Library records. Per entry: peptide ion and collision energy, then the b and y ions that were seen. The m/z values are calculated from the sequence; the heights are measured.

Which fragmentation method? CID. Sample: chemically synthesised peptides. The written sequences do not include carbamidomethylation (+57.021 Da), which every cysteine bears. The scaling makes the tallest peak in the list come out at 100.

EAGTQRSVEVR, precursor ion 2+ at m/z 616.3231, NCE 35
175.119 : 4 y1+, 274.187 : 34 y2+, 359.156 : 2 b4+,
403.230 : 6 y3+, 479.733 : 2 b9++, 487.215 : 2 b5+,
502.298 : 6 y4+, 516.283 : 5 y9++, 529.267 : 1 b10++,
551.802 : 100 y10++, 589.330 : 20 y5+, 643.316 : 5 b6+,
730.348 : 4 b7+, 829.416 : 9 b8+, 873.490 : 1 y7+,
958.459 : 49 b9+, 1057.527 : 21 b10+

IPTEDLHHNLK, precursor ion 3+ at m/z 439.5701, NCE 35
211.144 : 3 b2+, 324.682 : 1 y5++, 381.224 : 32 y6++,
403.706 : 2 b7++, 503.259 : 1 y8++, 511.299 : 3 y4+,
529.257 : 2 b9++, 553.783 : 30 y9++, 556.261 : 11 b5+,
585.799 : 2 b10++, 602.309 : 100 y10++

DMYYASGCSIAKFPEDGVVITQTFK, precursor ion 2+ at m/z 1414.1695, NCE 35
523.287 : 3 y4+, 573.201 : 2 b4+, 624.335 : 23 y5+,
644.238 : 4 b5+, 731.271 : 2 b6+, 737.419 : 15 y6+,
788.292 : 3 b7+, 804.935 : 2 y14++, 836.488 : 13 y7+,
840.454 : 2 y15++, 935.556 : 2 y8+, 940.512 : 3 y17++,
946.895 : 1 b17++, 948.323 : 6 b8+, 992.578 : 91 y9+,
996.429 : 2 b18++, 1020.527 : 2 y18++, 1035.355 : 3 b9+,
1045.964 : 2 b19++, 1049.038 : 7 y19++, 1092.554 : 11 y20++,
1102.506 : 2 b20++, 1107.604 : 13 y10+, 1128.073 : 9 y21++,
1148.439 : 5 b10+, 1153.029 : 1 b21++, 1209.604 : 10 y22++,
1219.476 : 11 b11+, 1236.647 : 4 y11+, 1267.583 : 2 b23++,
1291.136 : 5 y23++, 1333.700 : 100 y12+, 1341.117 : 2 b24++,
1347.571 : 7 b12+, 1356.656 : 39 y24++, 1480.768 : 54 y13+,
1494.639 : 53 b13+, 1591.692 : 4 b14+, 1608.863 : 21 y14+,
1679.900 : 27 y15+, 1720.734 : 8 b15+, 1792.984 : 5 y16+,
1835.761 : 49 b16+, 1880.016 : 6 y17+, 1991.851 : 5 b18+

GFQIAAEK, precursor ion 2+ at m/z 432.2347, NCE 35
147.113 : 3 y1+, 205.097 : 33 b2+, 276.155 : 6 y2+,
330.190 : 55 y6++, 333.156 : 33 b3+, 347.193 : 78 y3+,
403.724 : 7 y7++, 418.230 : 33 y4+, 446.240 : 12 b4+,
517.277 : 15 b5+, 531.314 : 68 y5+, 588.314 : 6 b6+,
659.372 : 100 y6+, 717.357 : 11 b7+

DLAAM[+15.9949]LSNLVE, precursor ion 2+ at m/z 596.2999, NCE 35
229.118 : 2 b2+, 247.129 : 10 y2+, 300.155 : 4 b3+,
360.213 : 2 y3+, 371.193 : 4 b4+, 474.256 : 9 y4+,
518.228 : 12 b5+, 561.288 : 16 y5+, 631.312 : 21 b6+,
674.372 : 14 y6+, 718.344 : 9 b7+, 821.407 : 6 y7+,
832.387 : 6 b8+, 892.444 : 4 y8+, 945.471 : 53 b9+,
1044.539 : 100 b10+

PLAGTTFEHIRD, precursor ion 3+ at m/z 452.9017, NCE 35
211.144 : 9 b2+, 270.648 : 6 y4++, 282.181 : 2 b3+,
290.146 : 3 y2+, 339.203 : 2 b4+, 403.230 : 13 y3+,
408.704 : 100 y6++, 440.250 : 3 b5+, 459.227 : 3 y7++,
477.738 : 2 b9++, 509.751 : 4 y8++, 534.280 : 2 b10++,
538.262 : 17 y9++, 540.289 : 8 y4+, 541.298 : 4 b6+,
573.781 : 84 y10++, 612.330 : 4 b11++, 630.323 : 21 y11++,
669.331 : 6 y5+, 816.400 : 5 y6+, 817.409 : 3 b8+